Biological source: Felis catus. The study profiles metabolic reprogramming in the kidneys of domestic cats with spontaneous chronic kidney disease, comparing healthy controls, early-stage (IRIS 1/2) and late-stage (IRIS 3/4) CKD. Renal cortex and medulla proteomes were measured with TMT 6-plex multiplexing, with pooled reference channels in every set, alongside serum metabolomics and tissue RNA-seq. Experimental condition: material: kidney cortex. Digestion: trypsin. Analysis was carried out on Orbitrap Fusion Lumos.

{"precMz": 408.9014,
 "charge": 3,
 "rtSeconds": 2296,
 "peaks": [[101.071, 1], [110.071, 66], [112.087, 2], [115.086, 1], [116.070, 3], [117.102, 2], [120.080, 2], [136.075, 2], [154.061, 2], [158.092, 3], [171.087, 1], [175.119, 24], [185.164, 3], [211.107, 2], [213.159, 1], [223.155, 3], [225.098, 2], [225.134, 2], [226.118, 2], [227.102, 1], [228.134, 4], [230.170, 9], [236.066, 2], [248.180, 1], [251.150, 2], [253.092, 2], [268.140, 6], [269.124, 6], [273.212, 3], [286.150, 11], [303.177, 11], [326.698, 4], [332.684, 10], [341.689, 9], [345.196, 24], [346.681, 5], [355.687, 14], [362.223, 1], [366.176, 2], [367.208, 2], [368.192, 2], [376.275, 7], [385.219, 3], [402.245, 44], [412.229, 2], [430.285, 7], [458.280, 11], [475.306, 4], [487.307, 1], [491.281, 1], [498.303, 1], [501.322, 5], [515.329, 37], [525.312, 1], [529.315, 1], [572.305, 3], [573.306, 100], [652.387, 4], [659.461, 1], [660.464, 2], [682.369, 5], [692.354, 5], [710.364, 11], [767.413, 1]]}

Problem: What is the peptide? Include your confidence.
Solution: (tmt)-DIDHLVQR [99%]

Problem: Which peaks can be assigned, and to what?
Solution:
- 573.306: b3
- 110.071: imm. H
- 402.245: y3
- 515.329: y4
- 175.119: y1
- 345.196: b1
- 355.687: b4^2
- 303.177: y2
- 458.280: b2
- 286.150: y2-NH3
- 710.364: b4
- 230.170: tag ion
- 430.285: a2
- 692.354: b4-H2O
- 682.369: a4
- 346.681: b4-H2O^2
- 326.698: y5^2
- 652.387: y5
- 228.134: int(VQ)
- 158.092: y1-NH3
- 223.155: int(HL-CO)
- 185.164: int(LV-CO)
- 385.219: y3-NH3
- 251.150: int(HL)
- 366.176: int(IDH)
- 253.092: int(DH)
- 112.087: imm. R-NH3
- 412.229: b5^2
- 225.098: int(DH-CO)
- 767.413: y6
- 101.071: imm. Q
- 213.159: int(LV)
- 498.303: y4-NH3

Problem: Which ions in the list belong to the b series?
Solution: b1, b2, b3, b4 and b5.

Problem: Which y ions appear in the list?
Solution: y1, y2, y3, y4, y5 and y6.

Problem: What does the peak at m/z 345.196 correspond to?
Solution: m/z 345.196: b1, the first residue (D), charge 1+.